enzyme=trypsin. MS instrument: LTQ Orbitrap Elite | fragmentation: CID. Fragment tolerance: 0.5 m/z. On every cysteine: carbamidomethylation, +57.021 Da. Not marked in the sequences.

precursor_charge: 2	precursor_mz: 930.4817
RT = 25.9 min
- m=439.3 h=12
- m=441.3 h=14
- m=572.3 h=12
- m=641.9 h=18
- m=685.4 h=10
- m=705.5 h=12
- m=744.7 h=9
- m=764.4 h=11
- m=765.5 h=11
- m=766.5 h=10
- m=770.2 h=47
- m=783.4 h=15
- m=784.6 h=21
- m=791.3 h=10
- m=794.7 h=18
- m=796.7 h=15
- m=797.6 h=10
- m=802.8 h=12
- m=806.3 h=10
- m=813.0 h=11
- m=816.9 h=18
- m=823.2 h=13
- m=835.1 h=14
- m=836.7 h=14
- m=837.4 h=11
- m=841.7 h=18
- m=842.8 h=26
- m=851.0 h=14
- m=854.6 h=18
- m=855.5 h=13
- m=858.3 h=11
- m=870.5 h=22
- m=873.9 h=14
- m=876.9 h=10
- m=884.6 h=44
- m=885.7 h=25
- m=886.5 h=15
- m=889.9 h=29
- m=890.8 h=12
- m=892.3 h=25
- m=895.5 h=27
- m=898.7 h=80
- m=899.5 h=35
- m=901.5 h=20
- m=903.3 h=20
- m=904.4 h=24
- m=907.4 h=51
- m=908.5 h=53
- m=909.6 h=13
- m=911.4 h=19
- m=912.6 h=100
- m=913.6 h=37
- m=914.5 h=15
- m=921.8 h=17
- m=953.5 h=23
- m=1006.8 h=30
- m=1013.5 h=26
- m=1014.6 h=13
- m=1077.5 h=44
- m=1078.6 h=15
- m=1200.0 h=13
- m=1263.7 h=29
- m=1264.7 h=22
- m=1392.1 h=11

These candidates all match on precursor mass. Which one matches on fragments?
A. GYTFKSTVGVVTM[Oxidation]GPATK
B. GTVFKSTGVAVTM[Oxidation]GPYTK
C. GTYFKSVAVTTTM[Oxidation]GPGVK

Answer: C
Matched b and y ions stand at 5 for A, 5 for B and 13 for C.

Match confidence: firm
What each peak is: 439.3 y5-H2O | 441.3 a4 | 705.5 y7 | 765.5 b7-H2O | 770.2 y15(2+) | 783.4 b7 | 806.3 y8 | 837.4 b8-NH3 | 854.6 b8 | 907.4 y9 | 921.8 precursor-H2O(2+) | 953.5 b9 | 1006.8 y10 | 1077.5 y11 | 1078.6 y11 iso1 | 1263.7 y13 | 1264.7 y13 iso1